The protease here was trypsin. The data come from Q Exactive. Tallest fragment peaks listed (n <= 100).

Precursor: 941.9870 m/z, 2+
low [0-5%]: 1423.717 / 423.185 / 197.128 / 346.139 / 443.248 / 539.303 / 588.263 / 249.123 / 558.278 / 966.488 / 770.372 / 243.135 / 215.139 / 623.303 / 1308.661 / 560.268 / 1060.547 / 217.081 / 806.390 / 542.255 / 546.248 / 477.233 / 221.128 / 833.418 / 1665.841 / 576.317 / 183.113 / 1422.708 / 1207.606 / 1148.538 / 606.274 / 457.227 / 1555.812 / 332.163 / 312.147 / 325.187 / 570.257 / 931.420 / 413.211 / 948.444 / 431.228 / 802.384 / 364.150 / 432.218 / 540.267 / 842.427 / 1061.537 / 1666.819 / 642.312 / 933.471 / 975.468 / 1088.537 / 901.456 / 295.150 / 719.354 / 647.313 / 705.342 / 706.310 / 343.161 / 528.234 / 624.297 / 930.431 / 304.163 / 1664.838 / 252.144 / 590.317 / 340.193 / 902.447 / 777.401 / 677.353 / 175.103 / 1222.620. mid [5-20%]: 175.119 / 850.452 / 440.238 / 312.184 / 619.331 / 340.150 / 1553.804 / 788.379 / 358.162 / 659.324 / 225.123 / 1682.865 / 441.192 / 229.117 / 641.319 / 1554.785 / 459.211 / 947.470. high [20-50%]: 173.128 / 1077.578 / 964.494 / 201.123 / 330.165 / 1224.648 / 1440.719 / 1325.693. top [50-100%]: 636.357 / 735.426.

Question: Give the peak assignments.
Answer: [(173.128, "a2"), (175.119, "y1"), (183.113, "b2-H2O"), (197.128, "internal VP"), (201.123, "b2"), (215.139, "internal EL-CO"), (217.081, "internal DT"), (221.128, "internal TF-CO"), (225.123, "internal EL-H2O"), (229.117, "internal VE"), (243.135, "internal EL"), (249.123, "internal TF"), (295.150, "y2-NH3"), (325.187, "internal PVQ"), (330.165, "b3"), (340.150, "internal ELD-H2O"), (343.161, "internal LND"), (346.139, "internal DTF-H2O"), (358.162, "internal ELD"), (364.150, "internal DTF"), (440.238, "y3"), (443.248, "b4"), (457.227, "internal VELD"), (459.211, "internal ELDT"), (477.233, "internal LDTF"), (539.303, "y4"), (540.267, "b5-H2O"), (558.278, "b5"), (619.331, "y5-NH3"), (636.357, "y5"), (641.319, "b6-H2O"), (659.324, "b6"), (735.426, "y6"), (777.401, "y13²⁺"), (788.379, "b7-H2O"), (806.390, "b7"), (833.418, "y7-NH3"), (850.452, "y7"), (933.471, "precursor-NH3²⁺"), (947.470, "y8-NH3"), (964.494, "y8"), (1060.547, "y9-NH3"), (1077.578, "y9"), (1148.538, "b10"), (1224.648, "y10"), (1308.661, "y11-NH3"), (1325.693, "y11"), (1422.708, "y12-H2O"), (1440.719, "y12"), (1553.804, "y13"), (1664.838, "y14-H2O")]

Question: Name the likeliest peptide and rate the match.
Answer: TVELDTFLNDVPVQHR, 0.99

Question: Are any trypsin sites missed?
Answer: Count: 0.

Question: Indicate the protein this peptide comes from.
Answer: Actin-modulator (DPMN_121119, A0A9D4GPX7), residues 112 to 127 (other genes whose proteins hold it: 2).